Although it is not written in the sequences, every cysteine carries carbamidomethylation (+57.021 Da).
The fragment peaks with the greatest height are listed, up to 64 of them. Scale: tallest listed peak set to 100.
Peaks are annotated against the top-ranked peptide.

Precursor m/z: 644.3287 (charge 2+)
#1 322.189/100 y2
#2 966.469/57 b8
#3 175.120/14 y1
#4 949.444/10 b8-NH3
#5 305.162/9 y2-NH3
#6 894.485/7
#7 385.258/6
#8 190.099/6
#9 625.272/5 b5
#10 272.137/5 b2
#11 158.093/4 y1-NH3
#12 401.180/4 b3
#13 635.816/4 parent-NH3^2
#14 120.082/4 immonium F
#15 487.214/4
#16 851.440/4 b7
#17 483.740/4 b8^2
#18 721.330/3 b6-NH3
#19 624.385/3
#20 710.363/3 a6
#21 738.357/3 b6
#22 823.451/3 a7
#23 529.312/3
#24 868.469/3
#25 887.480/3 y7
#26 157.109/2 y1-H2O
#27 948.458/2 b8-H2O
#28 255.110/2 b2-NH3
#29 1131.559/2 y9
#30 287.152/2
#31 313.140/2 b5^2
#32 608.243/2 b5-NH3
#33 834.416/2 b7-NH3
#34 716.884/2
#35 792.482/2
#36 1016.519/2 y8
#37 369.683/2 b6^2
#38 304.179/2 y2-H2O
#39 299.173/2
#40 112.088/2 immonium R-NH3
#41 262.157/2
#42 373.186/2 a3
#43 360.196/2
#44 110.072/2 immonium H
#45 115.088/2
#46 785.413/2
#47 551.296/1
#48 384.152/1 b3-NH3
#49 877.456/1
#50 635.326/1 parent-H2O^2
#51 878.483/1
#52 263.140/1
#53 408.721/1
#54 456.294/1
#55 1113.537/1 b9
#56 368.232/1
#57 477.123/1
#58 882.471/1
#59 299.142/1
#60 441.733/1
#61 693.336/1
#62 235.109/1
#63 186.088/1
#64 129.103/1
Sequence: RN(deam)ESHLIDFR
ID confidence: 0.99
Mods: deamidation on N2 | Chemical formula: C55H86N18O18 | Theoretical neutral mass: 1286.6367 Da | Backbone bonds with an ion: 8 of 9 | Neutral mass: 1286.643 Da

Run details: Organism: Homo sapiens. Enzyme used for proteolysis: trypsin. MS/MS fragmentation: HCD.